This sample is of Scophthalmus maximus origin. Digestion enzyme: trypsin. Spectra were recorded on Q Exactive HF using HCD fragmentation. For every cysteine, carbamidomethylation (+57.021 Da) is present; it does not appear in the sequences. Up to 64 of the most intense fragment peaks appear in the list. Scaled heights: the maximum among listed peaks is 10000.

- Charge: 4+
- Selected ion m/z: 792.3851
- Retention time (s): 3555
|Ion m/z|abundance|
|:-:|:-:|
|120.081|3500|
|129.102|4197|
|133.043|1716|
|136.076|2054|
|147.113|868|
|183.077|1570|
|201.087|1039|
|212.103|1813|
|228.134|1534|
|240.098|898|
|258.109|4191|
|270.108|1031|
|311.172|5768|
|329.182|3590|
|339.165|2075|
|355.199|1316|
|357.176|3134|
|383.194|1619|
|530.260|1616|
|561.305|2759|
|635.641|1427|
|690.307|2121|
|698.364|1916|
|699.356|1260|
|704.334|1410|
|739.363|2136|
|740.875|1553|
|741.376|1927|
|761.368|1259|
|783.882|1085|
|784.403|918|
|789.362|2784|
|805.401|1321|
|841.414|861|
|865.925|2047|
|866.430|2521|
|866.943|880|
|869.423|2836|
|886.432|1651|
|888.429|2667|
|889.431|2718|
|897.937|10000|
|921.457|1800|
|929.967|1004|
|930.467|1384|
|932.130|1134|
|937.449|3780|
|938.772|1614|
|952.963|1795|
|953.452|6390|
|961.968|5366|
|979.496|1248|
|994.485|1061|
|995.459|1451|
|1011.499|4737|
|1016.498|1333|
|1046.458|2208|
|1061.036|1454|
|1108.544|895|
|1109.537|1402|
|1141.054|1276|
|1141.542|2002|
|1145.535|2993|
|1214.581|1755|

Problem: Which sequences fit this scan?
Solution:
- EAGVPDGLFCVVQGGAETGTLLCHHPM[Oxidation]VAK: almost certain, 99%

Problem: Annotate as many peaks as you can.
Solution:
m/z 120.081: imm F
m/z 129.102: y1-H2O
m/z 133.043: imm C(cam)
m/z 147.113: y1
m/z 183.077: b2-H2O
m/z 201.087: b2
m/z 228.134: int(VQ)
m/z 240.098: b3-H2O
m/z 258.109: b3
m/z 270.108: int(PDG)
m/z 329.182: a4
m/z 339.165: b4-H2O
m/z 357.176: b4
m/z 383.194: int(PDGL)
m/z 530.260: int(PDGLF)
m/z 561.305: y5
m/z 698.364: y6
m/z 739.363: b8
m/z 740.875: y13²⁺
m/z 741.376: y13²⁺ 13C
m/z 805.401: y14²⁺
m/z 869.423: y16²⁺
m/z 886.432: b9
m/z 889.431: y17-NH3²⁺
m/z 897.937: y17²⁺
m/z 929.967: y18-CH4SO²⁺
m/z 930.467: y18-CH4SO²⁺ 13C
m/z 937.449: y26³⁺
m/z 952.963: y18-H2O²⁺
m/z 953.452: y18-NH3²⁺
m/z 961.968: y18²⁺
m/z 979.496: y19-CH4SO²⁺
m/z 995.459: y8
m/z 1011.499: y19²⁺
m/z 1046.458: b10
m/z 1061.036: y20²⁺
m/z 1108.544: y9
m/z 1141.054: y21²⁺
m/z 1145.535: b11
m/z 1214.581: y22²⁺

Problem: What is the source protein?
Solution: Aldehyde dehydrogenase 9 family, member A1a, tandem duplicate 2 (ALDH9A1, A0A8D2ZPU5), residues 232 to 261; it is shared, with other genes numbering 2.

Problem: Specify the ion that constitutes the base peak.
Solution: mz=897.937; ion=y17²⁺; description=the last 17 residues (GGAETGTLLCHHPMVAK), charge 2+

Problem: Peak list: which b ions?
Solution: b2, b3, b4, b8, b9, b10 and b11.

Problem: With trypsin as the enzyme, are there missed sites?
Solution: It has none.